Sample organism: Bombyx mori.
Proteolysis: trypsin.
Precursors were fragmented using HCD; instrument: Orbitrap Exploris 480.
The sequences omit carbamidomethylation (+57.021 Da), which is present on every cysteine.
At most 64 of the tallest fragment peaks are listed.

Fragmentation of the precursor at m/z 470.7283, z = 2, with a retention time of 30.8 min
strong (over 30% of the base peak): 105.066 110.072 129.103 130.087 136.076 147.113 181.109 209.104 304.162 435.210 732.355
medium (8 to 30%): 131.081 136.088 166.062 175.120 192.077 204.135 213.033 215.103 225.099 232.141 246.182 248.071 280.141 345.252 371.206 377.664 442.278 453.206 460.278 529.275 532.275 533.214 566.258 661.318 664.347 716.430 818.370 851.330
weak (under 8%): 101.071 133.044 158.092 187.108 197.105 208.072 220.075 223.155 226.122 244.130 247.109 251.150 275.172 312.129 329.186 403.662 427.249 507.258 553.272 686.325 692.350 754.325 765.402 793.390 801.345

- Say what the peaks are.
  {"175.120": "y1 +R", "304.162": "y2 +E", "532.275": "y4 +LD", "661.318": "y5 +E", "732.355": "y6 +A", "435.210": "y7 2+ +H", "209.104": "b2 +AH", "280.141": "b3 +A", "158.092": "y1-NH3", "181.109": "a2", "110.072": "imm H"}

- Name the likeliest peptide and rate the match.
  AHAELDER 99%

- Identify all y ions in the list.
  y1, y2, y4, y5, y6 and y7.

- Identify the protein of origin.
  RRM domain-containing protein (A0A8R2LVV3), residues 52 to 59; number of other genes with the same peptide: 7.

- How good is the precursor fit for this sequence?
  Compared with the calculated m/z (470.7278), the error amounts to +1.1 ppm.